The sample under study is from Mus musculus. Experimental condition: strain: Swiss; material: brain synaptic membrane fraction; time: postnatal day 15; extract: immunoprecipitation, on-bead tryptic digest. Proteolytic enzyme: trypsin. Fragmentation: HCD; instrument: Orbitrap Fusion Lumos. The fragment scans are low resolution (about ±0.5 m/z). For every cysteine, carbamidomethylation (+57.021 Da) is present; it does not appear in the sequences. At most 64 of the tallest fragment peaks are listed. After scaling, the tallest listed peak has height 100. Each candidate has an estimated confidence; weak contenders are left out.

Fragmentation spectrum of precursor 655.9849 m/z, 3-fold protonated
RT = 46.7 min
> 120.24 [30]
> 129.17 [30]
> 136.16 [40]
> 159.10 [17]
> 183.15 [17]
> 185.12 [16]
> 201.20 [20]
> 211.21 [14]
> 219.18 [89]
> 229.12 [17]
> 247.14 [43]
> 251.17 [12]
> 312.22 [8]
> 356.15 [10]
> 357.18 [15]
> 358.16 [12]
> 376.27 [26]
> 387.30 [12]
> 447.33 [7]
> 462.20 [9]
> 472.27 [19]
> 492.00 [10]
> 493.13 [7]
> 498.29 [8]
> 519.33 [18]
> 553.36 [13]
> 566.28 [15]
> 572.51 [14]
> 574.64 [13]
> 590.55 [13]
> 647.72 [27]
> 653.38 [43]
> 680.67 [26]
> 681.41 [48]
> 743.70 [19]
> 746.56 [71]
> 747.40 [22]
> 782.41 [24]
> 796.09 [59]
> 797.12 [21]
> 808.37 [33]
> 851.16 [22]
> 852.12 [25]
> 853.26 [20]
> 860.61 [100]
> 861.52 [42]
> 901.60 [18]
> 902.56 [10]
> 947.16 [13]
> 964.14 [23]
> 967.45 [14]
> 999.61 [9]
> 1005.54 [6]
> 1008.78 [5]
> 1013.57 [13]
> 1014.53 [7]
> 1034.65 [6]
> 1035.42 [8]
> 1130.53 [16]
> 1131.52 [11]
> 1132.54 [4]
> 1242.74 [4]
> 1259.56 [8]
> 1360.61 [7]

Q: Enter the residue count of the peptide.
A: 16 residues in total.

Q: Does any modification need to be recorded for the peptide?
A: No, nothing to report.

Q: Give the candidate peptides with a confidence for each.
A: FVEVMTEYNATQSKYR
Reliability: almost certain, 99%
Other candidates: none

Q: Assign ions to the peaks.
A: 860.61: y14^2 | 219.18: a2 | 746.56: y12^2 | 796.09: y13^2 | 681.41: y5 | 247.14: b2 | 136.16: imm. Y | 808.37: a7 | 120.24: imm. F | 680.67: y11^2 | 376.27: b3 | 782.41: y6 | 229.12: b2-18 | 1130.53: y9 | 566.28: y9^2 | 967.45: y8 | 553.36: y4 | 1131.52: y9+i | 498.29: y12^3 | 1259.56: y10 | 447.33: a4 | 1360.61: y11

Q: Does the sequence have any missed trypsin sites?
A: 1: after K14.

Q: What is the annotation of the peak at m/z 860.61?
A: Peak at m/z 860.61, assigned y14^2: the last 14 residues (EVMTEYNATQSKYR), charge 2+.